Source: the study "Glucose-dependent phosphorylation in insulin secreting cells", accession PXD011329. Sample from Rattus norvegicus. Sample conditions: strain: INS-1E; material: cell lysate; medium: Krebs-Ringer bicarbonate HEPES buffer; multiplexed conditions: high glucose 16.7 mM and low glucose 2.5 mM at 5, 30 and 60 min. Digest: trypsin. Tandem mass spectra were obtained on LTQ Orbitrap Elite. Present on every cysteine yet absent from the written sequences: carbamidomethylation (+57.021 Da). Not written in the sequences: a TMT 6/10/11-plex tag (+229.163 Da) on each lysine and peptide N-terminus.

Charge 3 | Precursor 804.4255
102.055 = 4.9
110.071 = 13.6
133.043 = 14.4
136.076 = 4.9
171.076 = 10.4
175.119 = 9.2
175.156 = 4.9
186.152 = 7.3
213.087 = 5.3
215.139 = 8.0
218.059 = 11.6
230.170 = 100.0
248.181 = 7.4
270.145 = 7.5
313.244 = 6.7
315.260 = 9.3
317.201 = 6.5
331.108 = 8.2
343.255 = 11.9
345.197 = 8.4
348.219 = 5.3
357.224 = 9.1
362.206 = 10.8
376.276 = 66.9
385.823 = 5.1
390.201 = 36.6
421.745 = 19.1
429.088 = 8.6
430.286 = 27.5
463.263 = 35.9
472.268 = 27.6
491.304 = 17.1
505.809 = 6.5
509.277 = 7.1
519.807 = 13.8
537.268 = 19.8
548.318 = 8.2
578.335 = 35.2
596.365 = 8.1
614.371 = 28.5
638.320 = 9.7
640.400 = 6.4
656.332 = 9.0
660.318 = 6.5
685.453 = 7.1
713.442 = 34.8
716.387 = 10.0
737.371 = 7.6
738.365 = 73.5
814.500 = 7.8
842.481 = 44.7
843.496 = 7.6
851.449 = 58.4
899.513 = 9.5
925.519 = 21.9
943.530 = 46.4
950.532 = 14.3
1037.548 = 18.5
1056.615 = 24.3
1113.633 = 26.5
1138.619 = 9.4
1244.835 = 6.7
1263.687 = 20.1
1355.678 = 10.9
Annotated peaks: 102.055: immonium E, 133.043: immonium C(cam), 215.139: internal TL, 218.059: internal GC, 230.170: intact tag, 317.201: b1, 376.276: y1, 430.286: b2, 491.304: y2, 578.335: y3, 596.365: b4-H2O, 614.371: b4, 713.442: b5, 738.365: y4, 842.481: b6, 851.449: y5, 925.519: b7-H2O, 943.530: b7, 1037.548: y7, 1056.615: b8, 1113.633: b9
Candidate: SLPSVETLGCTSVICSDK
Estimated probability: 99%
Alternatives: -
Calculated monoisotopic mass: 2410.2489 Da
Precursor error: +2.4 ppm
Explained intensity: 59%
Backbone bonds with an ion: 14 of 17
Measured neutral mass: 2410.255 Da